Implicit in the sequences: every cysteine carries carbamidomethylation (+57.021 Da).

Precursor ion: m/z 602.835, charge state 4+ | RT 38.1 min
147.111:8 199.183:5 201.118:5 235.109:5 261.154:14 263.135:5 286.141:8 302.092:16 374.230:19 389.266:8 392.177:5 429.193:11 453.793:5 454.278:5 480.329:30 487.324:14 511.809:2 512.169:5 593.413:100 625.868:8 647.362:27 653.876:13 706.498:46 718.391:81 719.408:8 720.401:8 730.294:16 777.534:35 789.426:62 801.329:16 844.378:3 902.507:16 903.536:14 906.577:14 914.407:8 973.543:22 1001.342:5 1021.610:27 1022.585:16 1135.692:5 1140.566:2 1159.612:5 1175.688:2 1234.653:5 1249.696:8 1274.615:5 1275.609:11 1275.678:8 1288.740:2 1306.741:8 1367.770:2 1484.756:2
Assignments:
  147.111 y1
  261.154 y2
  487.324 y4
  647.362 y5
  718.391 y6
  789.426 y7
  902.507 y8
  973.543 y9
  1159.612 y11
  480.329 b4
  593.413 b5
  706.498 b6
  777.534 b7
  389.266 b7++
  906.577 b8
  453.793 b8++
  1021.610 b9
  1249.696 b11
  1306.741 b12
  653.876 b12++
  1484.756 y14-H2O
  1288.740 b12-H2O
  286.141 internal-IDG
Likeliest peptide: RPLLILAEDIDGEALAACILNK (0.99)
Formula: C106H182N28O33S
Cleavages seen: 16 of 21
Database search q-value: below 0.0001
Neutral mass: 2407.311 Da
Residues the ladder does not order: R1-L4, I10-D11

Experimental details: Digest: trypsin. Acquisition instrument: TripleTOF 6600+.